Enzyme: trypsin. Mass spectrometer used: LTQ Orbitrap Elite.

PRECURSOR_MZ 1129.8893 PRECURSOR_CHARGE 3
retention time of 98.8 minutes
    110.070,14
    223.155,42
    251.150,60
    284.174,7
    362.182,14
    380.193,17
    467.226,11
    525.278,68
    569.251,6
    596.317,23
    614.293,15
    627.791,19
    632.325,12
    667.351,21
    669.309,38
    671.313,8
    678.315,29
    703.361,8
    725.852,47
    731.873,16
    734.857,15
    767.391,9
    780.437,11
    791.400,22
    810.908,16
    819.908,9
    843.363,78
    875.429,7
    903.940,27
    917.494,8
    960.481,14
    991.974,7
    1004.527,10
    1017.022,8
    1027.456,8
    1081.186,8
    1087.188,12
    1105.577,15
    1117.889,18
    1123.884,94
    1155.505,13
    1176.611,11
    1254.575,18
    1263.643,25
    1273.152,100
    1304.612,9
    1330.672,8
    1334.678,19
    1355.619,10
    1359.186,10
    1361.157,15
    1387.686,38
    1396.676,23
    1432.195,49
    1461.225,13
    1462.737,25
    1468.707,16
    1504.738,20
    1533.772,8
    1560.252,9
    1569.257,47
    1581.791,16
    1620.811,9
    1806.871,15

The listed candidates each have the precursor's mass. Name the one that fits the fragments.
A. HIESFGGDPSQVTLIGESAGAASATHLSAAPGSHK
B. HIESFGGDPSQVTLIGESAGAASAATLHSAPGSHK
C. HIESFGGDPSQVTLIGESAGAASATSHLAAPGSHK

C. Compare the matched b and y ions: 50 for A, 47 for B and 53 for C.

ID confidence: almost certain
Annotated peaks: y2 at 284.174, y5 at 525.278, y6 at 596.317, y7 at 667.351, y8 at 780.437, y9 at 917.494, y10 at 1004.527, y11 at 1105.577, y12 at 1176.611, y13 at 1263.643, y13^2 at 632.325, y14 at 1334.678, y15^2 at 703.361, y16 at 1462.737, y16^2 at 731.873, y17 at 1533.772, y17^2 at 767.391, y18 at 1620.811, y18^2 at 810.908, y19^2 at 875.429, y20 at 1806.871, y20^2 at 903.940, y21^2 at 960.481, y22^2 at 1017.022, y27^2 at 1273.152, y28^2 at 1330.672, y29^2 at 1359.186, y30^2 at 1387.686, y31^2 at 1461.225, y32^2 at 1504.738, y33^2 at 1569.257, b2 at 251.150, b3 at 380.193, b4 at 467.226, b5 at 614.293, b6 at 671.313, b8 at 843.363, b10 at 1027.456, b11 at 1155.505, b12 at 1254.575, b12^2 at 627.791, b13 at 1355.619, b13^2 at 678.315, b14 at 1468.707, b14^2 at 734.857, b15 at 1581.791, b15^2 at 791.400, b16^2 at 819.908, b20^2 at 991.974, b27^2 at 1304.612, b28^2 at 1361.157, b29^2 at 1396.676, b30^2 at 1432.195, y33-18^2 at 1560.252, b3-18 at 362.182, b11-18^2 at 569.251, b13-18^2 at 669.309, b14-18^2 at 725.852, a2 at 223.155, p-18^3 at 1123.884, Imm-H at 110.070